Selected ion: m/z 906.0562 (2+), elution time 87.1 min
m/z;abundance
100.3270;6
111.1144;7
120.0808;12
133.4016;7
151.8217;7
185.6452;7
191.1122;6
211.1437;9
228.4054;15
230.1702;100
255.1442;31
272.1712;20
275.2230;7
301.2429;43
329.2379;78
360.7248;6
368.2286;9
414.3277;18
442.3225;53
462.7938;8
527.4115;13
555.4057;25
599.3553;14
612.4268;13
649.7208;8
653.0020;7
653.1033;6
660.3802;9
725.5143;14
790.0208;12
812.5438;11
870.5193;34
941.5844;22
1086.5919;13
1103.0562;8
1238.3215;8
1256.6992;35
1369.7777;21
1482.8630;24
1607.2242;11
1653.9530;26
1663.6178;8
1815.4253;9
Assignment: (+229.16)-VLLGLSEPIFQLPR
Match confidence: secure, 99%
Elemental formula: C83[13C]4H144N19[15N]O21; Intensity explained: 78%; Backbone bonds with an ion: 9 of 13; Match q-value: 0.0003; Observed mass: 1810.098 Da
Marked peaks: 120.0808 is F immonium; 211.1437 is internal PI; 230.1702 is whole tag; 255.1442 is y2-NH3; 272.1712 is y2; 301.2429 is a1; 329.2379 is b1; 368.2286 is y3-NH3; 414.3277 is a2; 442.3225 is b2; 527.4115 is a3; 555.4057 is b3; 599.3553 is internal PIFQL; 612.4268 is b4; 660.3802 is y5; 725.5143 is b5; 812.5438 is b6; 870.5193 is y7; 941.5844 is b7; 1086.5919 is y9; 1256.6992 is y11; 1369.7777 is y12; 1482.8630 is y13

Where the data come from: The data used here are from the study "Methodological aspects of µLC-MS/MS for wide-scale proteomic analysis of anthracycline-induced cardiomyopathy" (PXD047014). Organism: Oryctolagus cuniculus. Recorded for this sample: strain: New Zealand White; material: left ventricular myocardium; tmt channels: daunorubicin-treated and saline control, 3 animals each. Protease: trypsin. Note that the data were acquired on Q Exactive with HCD fragmentation.